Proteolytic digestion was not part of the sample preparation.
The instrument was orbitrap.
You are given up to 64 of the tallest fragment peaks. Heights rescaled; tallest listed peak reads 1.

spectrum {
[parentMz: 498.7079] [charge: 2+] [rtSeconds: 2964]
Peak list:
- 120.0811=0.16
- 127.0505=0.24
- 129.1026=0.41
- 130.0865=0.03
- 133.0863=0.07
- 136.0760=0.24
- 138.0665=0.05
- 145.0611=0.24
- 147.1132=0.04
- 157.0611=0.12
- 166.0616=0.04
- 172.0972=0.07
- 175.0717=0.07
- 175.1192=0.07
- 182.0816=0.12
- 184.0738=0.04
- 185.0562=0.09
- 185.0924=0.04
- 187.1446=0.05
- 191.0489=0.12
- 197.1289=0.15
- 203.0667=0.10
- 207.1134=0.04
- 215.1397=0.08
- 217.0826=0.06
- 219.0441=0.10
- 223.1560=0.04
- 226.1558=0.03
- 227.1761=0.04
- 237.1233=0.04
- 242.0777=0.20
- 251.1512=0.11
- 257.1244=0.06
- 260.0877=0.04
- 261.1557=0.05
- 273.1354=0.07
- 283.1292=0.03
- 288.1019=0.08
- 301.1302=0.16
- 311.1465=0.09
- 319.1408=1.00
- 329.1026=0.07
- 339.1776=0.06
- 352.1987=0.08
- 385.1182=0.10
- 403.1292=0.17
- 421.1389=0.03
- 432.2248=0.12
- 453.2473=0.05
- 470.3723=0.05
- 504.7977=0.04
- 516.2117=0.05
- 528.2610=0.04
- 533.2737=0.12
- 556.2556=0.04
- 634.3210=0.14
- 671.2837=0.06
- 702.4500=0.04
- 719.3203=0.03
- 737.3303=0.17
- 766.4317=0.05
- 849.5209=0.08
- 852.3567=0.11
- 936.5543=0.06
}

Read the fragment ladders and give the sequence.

The precursor appears at m/z 498.7079 with charge 2+; its neutral mass is 995.401 Da.

From the C-terminus, the y series, with water plus one proton (19.018) as its origin:
y1 182.0816: +163.0638 = Y
y2 319.1408: +137.0592 = H
y3 432.2248: +113.0840 = L/I
y4 533.2737: +101.0489 = T
y5 634.3210: +101.0473 = T
y6 737.3303: +103.0093 = C
y7 852.3567: +115.0264 = D
Beyond the last y ion, up to the whole peptide (MH+): 144.05 = a gap that fits G + S (order open)

b series, read from the N-terminus, starting from a proton (1.007):
b2 145.0611: +144.0538 = a gap that fits G + S (order open)
b3 260.0877: +115.0266 = D

So far the sequence reads [144.0538]DCTTLHY, with masses in place of the unread parts. L stands for leucine or isoleucine, which have the same mass.

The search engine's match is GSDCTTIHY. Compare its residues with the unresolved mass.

GS weighs 144.053, for the gap of 144.0538.
Calculated mass 995.402 Da; observed 995.401 Da.

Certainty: firm
Explained peaks: 127.0505 [b2-H2O]; 136.0760 [Y immonium]; 145.0611 [b2]; 175.0717 [SD-CO internal]; 182.0816 [y1]; 185.0562 [SD-H2O internal]; 187.1446 [TI-CO internal]; 191.0489 [DC-CO internal]; 197.1289 [TI-H2O internal]; 203.0667 [SD internal]; 215.1397 [TI internal]; 219.0441 [DC internal]; 223.1560 [IH-CO internal]; 242.0777 [b3-H2O]; 251.1512 [IH internal]; 260.0877 [b3]; 301.1302 [y2-H2O]; 319.1408 [y2]; 352.1987 [TIH internal]; 421.1389 [DCTT internal]; 432.2248 [y3]; 453.2473 [TTIH internal]; 533.2737 [y4]; 634.3210 [y5]; 719.3203 [y6-H2O]; 737.3303 [y6]; 852.3567 [y7]